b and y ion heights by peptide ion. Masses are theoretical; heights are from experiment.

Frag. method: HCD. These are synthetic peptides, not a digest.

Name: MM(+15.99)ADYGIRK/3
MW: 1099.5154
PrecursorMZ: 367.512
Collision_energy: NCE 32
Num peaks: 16
147.113 145 y1
208.653 19 y3++
237.163 74 y4++
279.083 175 b2
303.214 221 y2
318.695 358 y5++
350.120 52 b3
376.208 104 y6++
411.727 91 y7++
416.298 202 y3
465.147 87 b4
473.319 999 y4
485.245 24 y8++
636.383 618 y5
751.410 354 y6
822.447 119 y7

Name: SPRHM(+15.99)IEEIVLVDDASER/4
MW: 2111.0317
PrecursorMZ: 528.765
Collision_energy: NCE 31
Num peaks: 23
175.119 107 y1
185.092 7 b2
304.162 33 y2
313.147 12 b5++
369.689 17 b6++
391.194 192 y3
434.211 68 b7++
462.231 287 y4
478.252 13 b4
498.732 795 b8++
555.274 999 b9++
577.258 268 y5
604.808 583 b10++
661.350 139 b11++
692.285 663 y6
738.372 14 b6
744.383 39 y13++
791.353 170 y7
867.414 12 b7
904.437 46 y8
996.457 81 b8
1109.541 59 b9
1208.609 28 b10

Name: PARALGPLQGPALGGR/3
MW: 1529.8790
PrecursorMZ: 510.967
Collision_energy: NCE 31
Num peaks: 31
169.097 33 b2
175.119 27 y1
232.140 21 y2
283.674 77 b6++
285.672 231 y6++
289.162 240 y3
314.182 50 y7++
325.198 8 b3
332.200 516 b7++
378.212 8 y8++
388.742 135 b8++
396.235 52 b4
402.246 183 y4
452.772 137 b9++
473.283 187 y5
483.280 7 y10++
509.319 102 b5
511.791 8 y11++
529.809 7 b11++
565.327 11 b12++
566.341 545 b6
570.336 517 y6
627.357 999 y7
663.394 25 b7
681.902 9 y14++
717.420 30 y15++
755.416 344 y8
776.478 456 b8
868.500 65 y9
904.536 140 b9
961.558 127 b10

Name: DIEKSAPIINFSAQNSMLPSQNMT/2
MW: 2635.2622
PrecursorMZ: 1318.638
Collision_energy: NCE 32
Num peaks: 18
229.118 28 b2
251.106 13 y2
358.161 27 b3
365.149 21 y3
486.256 24 b4
493.208 48 y4
573.288 64 b5
580.240 21 y5
644.325 143 b6
677.292 999 y6
741.378 18 b7
790.376 178 y7
854.462 68 b8
858.434 13 b16++
967.546 72 b9
1072.538 19 b20++
1081.589 25 b10
1228.657 20 b11

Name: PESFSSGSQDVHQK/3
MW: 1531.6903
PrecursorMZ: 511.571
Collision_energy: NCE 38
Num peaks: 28
147.113 214 y1
206.619 76 y3++
227.103 779 b2
256.153 82 y4++
275.171 384 y2
313.666 28 y5++
314.135 579 b3
377.696 40 y6++
412.230 999 y3
421.212 62 y7++
449.723 71 y8++
461.203 214 b4
493.239 68 y9++
511.299 430 y4
536.755 82 y10++
548.235 117 b5
610.289 58 y11++
626.326 543 y5
635.267 25 b6
653.805 16 y12++
692.289 57 b7
754.384 162 y6
779.321 22 b8
841.416 154 y7
898.438 220 y8
985.470 187 y9
1022.406 41 b10
1072.502 207 y10